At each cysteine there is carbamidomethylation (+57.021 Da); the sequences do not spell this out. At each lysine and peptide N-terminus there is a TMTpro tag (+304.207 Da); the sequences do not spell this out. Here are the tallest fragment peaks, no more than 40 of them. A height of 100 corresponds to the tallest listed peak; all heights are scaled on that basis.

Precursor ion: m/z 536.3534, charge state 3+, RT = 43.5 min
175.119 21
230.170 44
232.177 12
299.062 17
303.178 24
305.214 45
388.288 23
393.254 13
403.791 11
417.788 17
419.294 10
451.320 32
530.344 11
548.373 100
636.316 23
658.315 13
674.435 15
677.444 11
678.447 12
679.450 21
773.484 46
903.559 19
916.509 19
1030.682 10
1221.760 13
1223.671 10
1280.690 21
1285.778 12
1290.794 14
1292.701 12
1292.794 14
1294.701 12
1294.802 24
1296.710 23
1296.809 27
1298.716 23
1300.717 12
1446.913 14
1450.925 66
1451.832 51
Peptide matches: {"KPPAGPK": "80%", "something else": "20%"}
Assigned peaks:
tag ion: 305.214
b2++: 417.788
y1: 451.320
b5++: 530.344
y2: 548.373
y5: 773.484

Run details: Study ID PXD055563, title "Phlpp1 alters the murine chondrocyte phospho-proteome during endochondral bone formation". Sampled organism(s): Mus musculus. enzyme=trypsin. MS/MS acquired on Orbitrap Fusion Lumos.